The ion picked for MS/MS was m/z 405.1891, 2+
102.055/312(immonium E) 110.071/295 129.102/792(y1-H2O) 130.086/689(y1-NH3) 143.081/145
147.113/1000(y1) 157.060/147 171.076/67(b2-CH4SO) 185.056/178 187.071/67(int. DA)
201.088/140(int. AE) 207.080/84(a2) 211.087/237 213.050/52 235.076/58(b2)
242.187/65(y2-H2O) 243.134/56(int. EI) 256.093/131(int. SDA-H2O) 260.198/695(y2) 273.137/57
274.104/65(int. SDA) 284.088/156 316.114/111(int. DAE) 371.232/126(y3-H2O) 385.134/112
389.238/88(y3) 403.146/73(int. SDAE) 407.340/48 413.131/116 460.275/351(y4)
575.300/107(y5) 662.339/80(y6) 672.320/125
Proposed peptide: M[Oxidation]SDAEIK
Assignment confidence: 0.99
Competing matches: -
Modified residues: oxidation on M1
Formula: C32H56N8O14S
Monoisotopic mass: 808.3637 Da
Share of listed intensity explained: 76%
Bonds covered: 6 of 6
Protein: C-type cytochrome (H16_A3451, Q0K652)
Species: Cupriavidus necator
Neutral mass: 808.364 Da

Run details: organism=Cupriavidus necator H16. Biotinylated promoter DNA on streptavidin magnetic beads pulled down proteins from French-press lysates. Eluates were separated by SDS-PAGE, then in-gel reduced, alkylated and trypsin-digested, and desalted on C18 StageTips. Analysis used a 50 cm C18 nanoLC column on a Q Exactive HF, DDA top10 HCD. Proteins were digested with trypsin. The instrument was Q Exactive HF. Fragment m/z values are singly charged equivalents where a charge could be assigned, and as recorded otherwise.